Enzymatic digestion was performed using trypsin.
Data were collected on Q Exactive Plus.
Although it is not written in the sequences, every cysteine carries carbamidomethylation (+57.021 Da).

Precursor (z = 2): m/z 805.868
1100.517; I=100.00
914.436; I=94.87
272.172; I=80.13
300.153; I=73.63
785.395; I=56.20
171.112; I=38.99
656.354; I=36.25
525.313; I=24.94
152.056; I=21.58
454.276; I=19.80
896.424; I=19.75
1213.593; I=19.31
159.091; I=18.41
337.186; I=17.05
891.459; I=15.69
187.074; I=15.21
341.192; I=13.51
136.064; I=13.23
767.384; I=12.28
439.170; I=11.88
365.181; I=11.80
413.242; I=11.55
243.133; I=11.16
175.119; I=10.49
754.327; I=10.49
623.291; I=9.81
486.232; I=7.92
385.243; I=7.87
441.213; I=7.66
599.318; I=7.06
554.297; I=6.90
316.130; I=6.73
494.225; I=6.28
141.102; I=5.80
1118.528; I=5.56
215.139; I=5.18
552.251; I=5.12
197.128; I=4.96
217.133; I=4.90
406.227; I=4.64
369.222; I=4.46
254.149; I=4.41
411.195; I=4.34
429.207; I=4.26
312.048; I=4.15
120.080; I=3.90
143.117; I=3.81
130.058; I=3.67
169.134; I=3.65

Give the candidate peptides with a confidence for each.
LGELWEEMALS[Phospho]PR
Confidence in the match: very strong
Alternative assignments: none

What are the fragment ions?
a2 = 143.117 | W immonium = 159.091 | b2 = 171.112 | y1 = 175.119 | int(EL-CO) = 215.139 | int(EL) = 243.133 | y2 = 272.172 | b3 = 300.153 | int(WE) = 316.130 | y3-H3PO4 = 341.192 | a4 = 385.243 | b4 = 413.242 | y3 = 439.170 | y4-H3PO4 = 454.276 | int(GELW) = 486.232 | y5-H3PO4 = 525.313 | y4 = 552.251 | b5 = 599.318 | y5 = 623.291 | y6-H3PO4 = 656.354 | y6 = 754.327 | y7-H3PO4 = 785.395 | y8-H3PO4 = 914.436 | y9-H3PO4 = 1100.517 | y10-H3PO4 = 1213.593